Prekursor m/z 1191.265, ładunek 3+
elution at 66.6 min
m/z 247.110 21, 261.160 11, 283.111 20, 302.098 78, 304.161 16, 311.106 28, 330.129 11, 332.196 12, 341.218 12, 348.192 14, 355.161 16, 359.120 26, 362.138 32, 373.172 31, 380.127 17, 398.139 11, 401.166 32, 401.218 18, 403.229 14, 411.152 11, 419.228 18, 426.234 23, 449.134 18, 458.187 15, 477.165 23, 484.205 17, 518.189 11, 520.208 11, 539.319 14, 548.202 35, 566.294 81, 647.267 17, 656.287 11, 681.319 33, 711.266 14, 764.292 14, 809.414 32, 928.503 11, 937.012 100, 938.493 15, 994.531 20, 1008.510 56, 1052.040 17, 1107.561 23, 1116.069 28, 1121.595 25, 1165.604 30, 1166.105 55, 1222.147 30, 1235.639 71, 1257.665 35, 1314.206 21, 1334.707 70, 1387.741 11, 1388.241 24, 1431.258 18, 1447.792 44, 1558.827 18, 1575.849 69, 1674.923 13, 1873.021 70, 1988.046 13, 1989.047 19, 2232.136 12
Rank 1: ADDVM[+15.9949]YSFLALVQDDPTVQIVNLAQKDYVER
Confidence: 99%
Mods: oxidation on M5
Calculated mass: 3570.7552 Da
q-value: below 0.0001
Protein match: 2',3'-cyclic-nucleotide 2'-phosphodiesterase/3'-nucleotidase (cpdB, B6ELP1)
Residues: 372-402
Species: Aliivibrio salmonicida
Measured neutral mass: 3570.773 Da
Residues the ladder does not order: A1-D3, P16-T17, A24-Q25, E30-R31
Assigned peaks:
ion	m/z
y2	304.161
y3	403.229
y4	566.294
y5	681.319
y6	809.414
y8	1008.510
y9	1121.595
y10	1235.639
y11	1334.707
y12	1447.792
y13	1575.849
y14	1674.923
y16	1873.021
y16 2+	937.012
y17	1988.046
y17 2+	994.531
y18 2+	1052.040
y19 2+	1116.069
y20 2+	1165.604
y21 2+	1222.147
y22 2+	1257.665
y23 2+	1314.206
y24 2+	1387.741
y25 2+	1431.258
b3	302.098
b4	401.166
b5	548.202
b6	711.266
y13-NH3	1558.827
y16-NH3 2+	928.503
y19-NH3 2+	1107.561
b5-CH4SO	484.205
b6-CH4SO	647.267
a4	373.172
a5	520.208
VM[+15.9949] internal	247.110
FL internal	261.160
M[+15.9949]Y-CO internal	283.111
M[+15.9949]Y internal	311.106
DDV internal	330.129
FLA internal	332.196
LVQ internal	341.218
SFL internal	348.192
QDD internal	359.120
DVM[+15.9949] internal	362.138
M[+15.9949]YS-H2O internal	380.127
M[+15.9949]YS internal	398.139
SFLA internal	419.228
PTVQ internal	426.234
VQDD internal	458.187
DDVM[+15.9949] internal	477.165
PTVQI internal	539.319
y20 2+ 13C	1166.105
y24 2+ 13C	1388.241
y17 13C	1989.047

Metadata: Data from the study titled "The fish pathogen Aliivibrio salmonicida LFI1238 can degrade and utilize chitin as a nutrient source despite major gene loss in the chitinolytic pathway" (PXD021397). The material is from Aliivibrio salmonicida LFI1238. Recorded for this sample: strain: LFI1238; medium: minimal medium with 1% beta-chitin as sole carbon source; time: mid-exponential phase. Enzyme used for proteolysis: trypsin. Instrument used: Q Exactive. Fragmentation used: HCD.